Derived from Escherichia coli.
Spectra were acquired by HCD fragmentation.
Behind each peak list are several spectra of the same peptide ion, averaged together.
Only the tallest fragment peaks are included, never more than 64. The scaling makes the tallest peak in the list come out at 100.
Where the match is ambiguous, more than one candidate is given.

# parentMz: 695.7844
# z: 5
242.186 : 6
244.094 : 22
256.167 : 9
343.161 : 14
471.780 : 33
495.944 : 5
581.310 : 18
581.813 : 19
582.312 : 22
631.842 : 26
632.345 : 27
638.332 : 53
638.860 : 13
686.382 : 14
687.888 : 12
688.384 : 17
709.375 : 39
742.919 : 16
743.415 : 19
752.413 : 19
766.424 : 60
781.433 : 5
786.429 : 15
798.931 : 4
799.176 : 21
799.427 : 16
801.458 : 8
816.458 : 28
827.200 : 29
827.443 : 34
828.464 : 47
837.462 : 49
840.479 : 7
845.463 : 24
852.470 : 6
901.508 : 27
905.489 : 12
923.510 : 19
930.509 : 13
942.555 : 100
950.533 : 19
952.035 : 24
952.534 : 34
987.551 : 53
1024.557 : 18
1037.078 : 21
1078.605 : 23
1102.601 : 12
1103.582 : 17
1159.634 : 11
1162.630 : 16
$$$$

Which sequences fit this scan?
1. LSTMKAPVIFANEVATGLFGHLVGAIAGGSVYRK [0.99]

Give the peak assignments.
766.424,y7
837.462,y8
950.533,y9
1078.605,y11
742.919,y15(2+)
816.458,y16(2+)
901.508,y18(2+)
952.035,y19(2+)
987.551,y20(2+)
1037.078,y21(2+)
845.463,y25(3+)
632.345,b6
828.464,b8
1159.634,b11
1024.557,b20(2+)
244.094,internal-NE
256.167,internal-AIA
343.161,internal-NEV
743.415,y15(2+)+i
952.534,y19(2+)+i

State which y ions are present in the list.
y7, y8, y9, y11, y15, y16, y18, y19, y20, y21 and y25.

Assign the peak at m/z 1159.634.
The m/z 1159.634 peak is b11, meaning the first 11 residues (LSTMKAPVIFA), charge 1+.